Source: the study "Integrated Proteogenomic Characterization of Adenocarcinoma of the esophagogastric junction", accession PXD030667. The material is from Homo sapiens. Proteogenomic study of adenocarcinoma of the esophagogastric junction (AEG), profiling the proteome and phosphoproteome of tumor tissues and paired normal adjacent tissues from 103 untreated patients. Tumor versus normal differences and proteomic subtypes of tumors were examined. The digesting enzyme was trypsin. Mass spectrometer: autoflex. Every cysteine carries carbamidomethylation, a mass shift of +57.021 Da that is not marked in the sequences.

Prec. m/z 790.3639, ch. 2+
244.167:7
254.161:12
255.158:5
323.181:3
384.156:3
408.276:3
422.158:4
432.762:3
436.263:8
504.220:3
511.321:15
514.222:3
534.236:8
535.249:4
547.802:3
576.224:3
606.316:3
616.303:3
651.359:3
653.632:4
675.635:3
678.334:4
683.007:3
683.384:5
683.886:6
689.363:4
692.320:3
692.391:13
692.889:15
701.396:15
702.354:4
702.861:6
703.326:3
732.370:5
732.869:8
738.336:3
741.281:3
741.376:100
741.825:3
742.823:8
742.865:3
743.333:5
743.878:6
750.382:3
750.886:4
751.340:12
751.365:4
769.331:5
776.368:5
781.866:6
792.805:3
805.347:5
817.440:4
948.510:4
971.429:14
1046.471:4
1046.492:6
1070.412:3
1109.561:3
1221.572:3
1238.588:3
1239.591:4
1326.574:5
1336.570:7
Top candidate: RPS(ph)LPSSPS(ph)PGLPK (95%)
Precursor mass error: -4.8 ppm | Share of listed intensity explained: 49% | Bonds covered: 6 of 13 | Measured neutral mass: 1578.713 Da | Residues whose order the peaks leave open: R1-P2, S3-L4, P5-S7, P10-L12, P13-K14
Matched peaks:
244.167 y2
511.321 y5
678.334 y6
1046.492 y10
1326.574 y12
254.161 b2
534.236 b4
805.347 b7
1336.570 b12
948.510 y10-H3PO4
323.181 b3-H3PO4
436.263 b4-H3PO4
971.429 b9-H3PO4
1238.588 b12-H3PO4
741.376 p-H3PO4^2+
781.866 p-NH3^2+
1239.591 b12-H3PO4 isotope